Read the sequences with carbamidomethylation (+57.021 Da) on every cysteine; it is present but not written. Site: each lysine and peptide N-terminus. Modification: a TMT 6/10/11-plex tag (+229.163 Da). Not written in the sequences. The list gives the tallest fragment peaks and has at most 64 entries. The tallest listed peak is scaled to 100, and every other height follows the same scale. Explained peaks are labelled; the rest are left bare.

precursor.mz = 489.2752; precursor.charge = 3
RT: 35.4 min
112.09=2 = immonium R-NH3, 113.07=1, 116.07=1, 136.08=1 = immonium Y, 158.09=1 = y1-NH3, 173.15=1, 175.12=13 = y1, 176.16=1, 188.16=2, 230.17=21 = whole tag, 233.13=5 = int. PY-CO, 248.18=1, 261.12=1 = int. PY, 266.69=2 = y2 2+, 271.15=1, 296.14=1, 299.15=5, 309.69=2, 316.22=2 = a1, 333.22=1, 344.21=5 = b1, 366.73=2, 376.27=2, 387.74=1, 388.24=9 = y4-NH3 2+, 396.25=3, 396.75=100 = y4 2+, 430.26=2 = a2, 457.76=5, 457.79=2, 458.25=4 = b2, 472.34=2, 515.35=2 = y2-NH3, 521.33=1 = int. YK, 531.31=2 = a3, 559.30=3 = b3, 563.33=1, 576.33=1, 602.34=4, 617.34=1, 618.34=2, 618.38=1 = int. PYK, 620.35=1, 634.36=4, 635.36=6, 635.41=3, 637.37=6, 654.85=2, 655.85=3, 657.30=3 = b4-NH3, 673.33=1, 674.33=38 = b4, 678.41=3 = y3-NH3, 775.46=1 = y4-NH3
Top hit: NNTDPYKR
Probability correct: 99%
Other possibilities: nothing close
PTMs: only the fixed ones
Monoisotopic mass: 1464.8091 Da
Error: -3.6 ppm
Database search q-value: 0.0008
Source protein: Nuclear pore complex protein Nup93 (Nup93, Q8BJ71)
Position in protein: 381-388
Measured neutral mass: 1464.804 Da

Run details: Taxonomy: Mus musculus. The peptides come from proteins digested with trypsin. Acquisition details: instrument Q Exactive Plus, fragmentation HCD.